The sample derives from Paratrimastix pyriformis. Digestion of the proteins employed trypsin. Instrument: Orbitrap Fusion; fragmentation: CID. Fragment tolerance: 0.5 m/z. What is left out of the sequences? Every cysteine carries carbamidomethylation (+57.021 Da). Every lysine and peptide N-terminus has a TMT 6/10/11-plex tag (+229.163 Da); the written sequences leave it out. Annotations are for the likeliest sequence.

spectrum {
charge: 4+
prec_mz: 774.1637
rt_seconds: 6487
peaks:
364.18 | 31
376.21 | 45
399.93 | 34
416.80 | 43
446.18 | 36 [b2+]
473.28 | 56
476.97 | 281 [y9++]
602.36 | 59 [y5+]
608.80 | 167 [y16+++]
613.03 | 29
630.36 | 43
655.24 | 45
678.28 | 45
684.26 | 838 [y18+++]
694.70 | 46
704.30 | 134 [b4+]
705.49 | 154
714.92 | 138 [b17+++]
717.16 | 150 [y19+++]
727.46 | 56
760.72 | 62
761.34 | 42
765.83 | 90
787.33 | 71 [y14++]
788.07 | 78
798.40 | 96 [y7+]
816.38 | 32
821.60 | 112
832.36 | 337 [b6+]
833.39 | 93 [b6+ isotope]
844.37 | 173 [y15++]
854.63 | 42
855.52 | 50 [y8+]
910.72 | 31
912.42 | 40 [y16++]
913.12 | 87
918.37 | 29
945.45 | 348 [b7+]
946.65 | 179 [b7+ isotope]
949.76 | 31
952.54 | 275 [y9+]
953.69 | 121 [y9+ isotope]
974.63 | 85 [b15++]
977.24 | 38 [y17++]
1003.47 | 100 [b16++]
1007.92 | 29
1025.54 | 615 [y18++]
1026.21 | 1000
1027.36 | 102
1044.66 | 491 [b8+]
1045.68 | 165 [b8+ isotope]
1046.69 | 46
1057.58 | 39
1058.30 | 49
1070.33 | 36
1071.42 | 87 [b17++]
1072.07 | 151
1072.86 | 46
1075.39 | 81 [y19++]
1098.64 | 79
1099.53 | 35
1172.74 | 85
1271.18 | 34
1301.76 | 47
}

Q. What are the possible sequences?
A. TDEEAGLVPEHIWIQGHPGPVTVQVR
Certainty: almost certain

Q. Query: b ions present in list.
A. b2, b4, b6, b7, b8, b15, b16 and b17.

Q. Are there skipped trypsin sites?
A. Count: 0.

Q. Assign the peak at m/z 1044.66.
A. That peak, m/z 1044.66, is b8+: the first 8 residues (TDEEAGLV), charge 1+.

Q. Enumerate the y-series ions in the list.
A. y5, y7, y8, y9, y14, y15, y16, y17, y18 and y19.